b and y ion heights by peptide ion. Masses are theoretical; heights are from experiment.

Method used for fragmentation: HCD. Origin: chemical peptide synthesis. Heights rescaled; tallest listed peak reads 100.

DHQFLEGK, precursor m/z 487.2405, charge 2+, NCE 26
peak 147.113 I=12 y(1); peak 204.134 I=70 y(2); peak 253.093 I=100 b(2); peak 333.177 I=14 y(3); peak 381.152 I=30 b(3);
peak 429.727 I=55 y(7)(2+); peak 446.261 I=13 y(4); peak 528.220 I=22 b(4); peak 593.329 I=33 y(5); peak 641.304 I=16 b(5);
peak 721.388 I=55 y(6); peak 770.347 I=25 b(6); peak 827.368 I=6 b(7)

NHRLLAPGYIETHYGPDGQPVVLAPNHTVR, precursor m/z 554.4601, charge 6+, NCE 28
peak 175.119 I=21 y(1); peak 252.109 I=7 b(2); peak 261.151 I=7 b(4)(2+); peak 317.693 I=10 b(5)(2+); peak 353.211 I=29 b(6)(2+);
peak 362.198 I=60 y(6)(2+); peak 375.235 I=11 y(3); peak 397.717 I=51 y(7)(2+); peak 401.572 I=43 y(11)(3+); peak 401.738 I=10 b(7)(2+);
peak 430.248 I=31 b(8)(2+); peak 454.259 I=14 y(8)(2+); peak 503.793 I=54 y(9)(2+); peak 511.780 I=59 b(9)(2+); peak 512.294 I=53 y(4);
peak 521.294 I=7 b(4); peak 553.327 I=15 y(10)(2+); peak 568.322 I=15 b(10)(2+); peak 574.962 I=11 b(15)(3+); peak 601.854 I=29 y(11)(2+);
peak 626.337 I=16 y(5); peak 632.844 I=9 b(11)(2+); peak 634.378 I=14 b(5); peak 645.655 I=16 b(17)(3+); peak 664.662 I=21 b(18)(3+);
peak 705.415 I=65 b(6); peak 723.390 I=100 y(6); peak 751.897 I=12 b(13)(2+); peak 794.427 I=50 y(7); peak 833.428 I=10 b(14)(2+);
peak 859.490 I=23 b(8); peak 861.939 I=15 b(15)(2+); peak 907.511 I=31 y(8); peak 967.979 I=8 b(17)(2+); peak 996.490 I=15 b(18)(2+);
peak 1006.579 I=12 y(9); peak 1022.553 I=18 b(9); peak 1135.637 I=6 b(10)

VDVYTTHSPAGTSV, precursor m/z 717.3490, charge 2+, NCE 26
peak 118.086 I=9 y(1); peak 205.118 I=100 y(2); peak 215.103 I=36 b(2); peak 306.166 I=11 y(3); peak 314.171 I=46 b(3);
peak 363.187 I=6 y(4); peak 434.225 I=2 y(5); peak 452.214 I=1 b(8)(2+); peak 477.234 I=7 b(4); peak 531.277 I=18 y(6);
peak 536.259 I=6 b(10)(2+); peak 560.767 I=1 y(11)(2+); peak 564.770 I=8 b(11)(2+); peak 578.282 I=5 b(5); peak 610.301 I=4 y(12)(2+);
peak 615.293 I=15 b(12)(2+); peak 618.309 I=12 y(7); peak 658.810 I=8 b(13)(2+); peak 667.815 I=1 y(13)(2+); peak 679.330 I=1 b(6);
peak 755.368 I=10 y(8); peak 816.389 I=11 b(7); peak 856.416 I=14 y(9); peak 903.421 I=34 b(8); peak 957.464 I=36 y(10);
peak 1000.473 I=3 b(9); peak 1071.510 I=39 b(10); peak 1120.527 I=41 y(11); peak 1128.532 I=30 b(11); peak 1219.595 I=11 y(12);
peak 1229.580 I=33 b(12); peak 1316.612 I=6 b(13); peak 1334.622 I=6 y(13)

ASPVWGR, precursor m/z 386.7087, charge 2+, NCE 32
peak 159.076 I=15 b(2); peak 175.119 I=29 y(1); peak 232.140 I=11 y(2); peak 256.129 I=1 b(3); peak 259.148 I=1 y(4)(2+);
peak 307.674 I=34 y(5)(2+); peak 355.198 I=1 b(4); peak 418.220 I=100 y(3); peak 517.288 I=53 y(4); peak 614.341 I=50 y(5);
peak 701.373 I=1 y(6)

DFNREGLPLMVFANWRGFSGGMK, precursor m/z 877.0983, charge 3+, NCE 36
peak 147.113 I=75 y(1); peak 263.103 I=6 b(2); peak 278.153 I=24 y(2); peak 335.175 I=14 y(3); peak 360.159 I=3 b(6)(2+);
peak 377.146 I=1 b(3); peak 392.196 I=22 y(4); peak 416.701 I=13 b(7)(2+); peak 420.213 I=1 y(8)(2+); peak 465.227 I=88 b(8)(2+);
peak 479.228 I=22 y(5); peak 513.253 I=10 y(9)(2+); peak 521.769 I=43 b(9)(2+); peak 533.247 I=8 b(4); peak 570.274 I=10 y(10)(2+);
peak 587.290 I=33 b(10)(2+); peak 605.793 I=15 y(11)(2+); peak 626.297 I=3 y(6); peak 636.824 I=12 b(11)(2+); peak 662.289 I=6 b(5);
peak 679.327 I=34 y(12)(2+); peak 683.318 I=15 y(7); peak 710.358 I=3 b(12)(2+); peak 719.311 I=14 b(6); peak 728.861 I=17 y(13)(2+);
peak 794.382 I=13 y(14)(2+); peak 832.395 I=100 b(7); peak 839.419 I=54 y(8); peak 850.924 I=2 y(15)(2+); peak 899.450 I=25 y(16)(2+);
peak 973.988 I=8 b(16)(2+); peak 984.503 I=4 y(18)(2+); peak 1002.499 I=3 b(17)(2+); peak 1025.499 I=12 y(9); peak 1042.532 I=60 b(9);
peak 1049.024 I=4 y(19)(2+); peak 1076.033 I=8 b(18)(2+); peak 1119.549 I=11 b(19)(2+); peak 1139.542 I=26 y(10); peak 1148.060 I=7 b(20)(2+);
peak 1173.572 I=37 b(10); peak 1176.571 I=42 b(21)(2+); peak 1210.579 I=30 y(11); peak 1242.091 I=18 b(22)(2+); peak 1272.641 I=14 b(11);
peak 1357.647 I=27 y(12); peak 1456.715 I=6 y(13)

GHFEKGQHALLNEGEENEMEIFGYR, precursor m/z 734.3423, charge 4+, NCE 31
peak 175.119 I=30 y(1); peak 195.088 I=41 b(2); peak 338.182 I=6 y(2); peak 342.156 I=15 b(3); peak 395.204 I=45 y(3);
peak 458.223 I=6 y(7)(2+); peak 471.199 I=8 b(4); peak 496.738 I=5 b(9)(2+); peak 506.920 I=4 b(14)(3+); peak 542.272 I=100 y(4);
peak 553.281 I=21 b(10)(2+); peak 609.823 I=15 b(11)(2+); peak 655.356 I=57 y(5); peak 666.844 I=20 b(12)(2+); peak 673.977 I=22 b(18)(3+);
peak 731.365 I=27 b(13)(2+); peak 759.876 I=17 b(14)(2+); peak 779.359 I=4 y(20)(3+); peak 784.399 I=78 y(6); peak 824.397 I=35 b(15)(2+);
peak 847.389 I=5 b(22)(3+); peak 888.919 I=23 b(16)(2+); peak 915.439 I=67 y(7); peak 921.433 I=8 b(8); peak 945.940 I=19 b(17)(2+);
peak 992.470 I=11 b(9); peak 1010.461 I=26 b(18)(2+); peak 1044.482 I=18 y(8); peak 1075.982 I=5 b(19)(2+); peak 1075.994 I=5 y(18)(2+);
peak 1105.554 I=10 b(10); peak 1140.503 I=16 b(20)(2+); peak 1158.525 I=14 y(9); peak 1218.638 I=7 b(11)

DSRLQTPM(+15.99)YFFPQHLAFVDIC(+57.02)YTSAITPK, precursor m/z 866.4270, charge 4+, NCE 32
peak 147.113 I=31 y(1); peak 244.166 I=98 y(2); peak 345.213 I=58 y(3); peak 458.297 I=10 y(4); peak 473.227 I=19 b(8)(2+);
peak 520.758 I=11 y(9)(2+); peak 529.334 I=13 y(5); peak 554.758 I=23 b(9)(2+); peak 600.310 I=25 b(5); peak 616.366 I=45 y(6);
peak 684.347 I=8 y(12)(2+); peak 701.358 I=41 b(6); peak 717.414 I=63 y(7); peak 880.477 I=72 y(8); peak 882.912 I=20 b(14)(2+);
peak 918.472 I=12 y(16)(2+); peak 939.454 I=28 b(15)(2+); peak 945.446 I=22 b(8); peak 974.972 I=58 b(16)(2+); peak 1035.514 I=12 y(26)(3+);
peak 1040.508 I=62 y(9); peak 1048.507 I=33 b(17)(2+); peak 1098.041 I=14 b(18)(2+); peak 1155.554 I=100 b(19)(2+); peak 1402.646 I=18 b(11)

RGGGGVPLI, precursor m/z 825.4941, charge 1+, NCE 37
peak 214.130 I=11 b(2); peak 245.186 I=37 y(2); peak 342.239 I=100 y(3); peak 385.194 I=25 b(5); peak 484.263 I=35 b(6);
peak 694.399 I=15 b(8)

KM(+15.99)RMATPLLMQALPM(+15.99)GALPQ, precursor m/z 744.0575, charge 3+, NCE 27
peak 147.076 I=23 y(1); peak 244.129 I=100 y(2); peak 357.213 I=4 y(3); peak 694.864 I=6 b(12)(2+); peak 735.364 I=3 b(6);
peak 751.406 I=13 b(13)(2+); peak 842.444 I=2 y(8); peak 873.450 I=3 b(15)(2+); peak 901.961 I=5 b(16)(2+); peak 913.481 I=2 y(9);
peak 937.480 I=17 b(17)(2+); peak 994.022 I=38 b(18)(2+); peak 1501.805 I=7 b(13)

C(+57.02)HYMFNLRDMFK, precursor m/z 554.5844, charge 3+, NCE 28
peak 147.113 I=100 y(1); peak 294.181 I=16 y(2); peak 298.097 I=42 b(2); peak 425.222 I=8 y(3); peak 461.160 I=11 b(3);
peak 535.776 I=7 y(8)(2+); peak 601.296 I=23 y(9)(2+); peak 619.266 I=27 b(9)(2+); peak 682.828 I=81 y(10)(2+); peak 684.786 I=23 b(10)(2+);
peak 751.358 I=10 y(11)(2+); peak 758.320 I=21 b(11)(2+); peak 1070.545 I=6 y(8)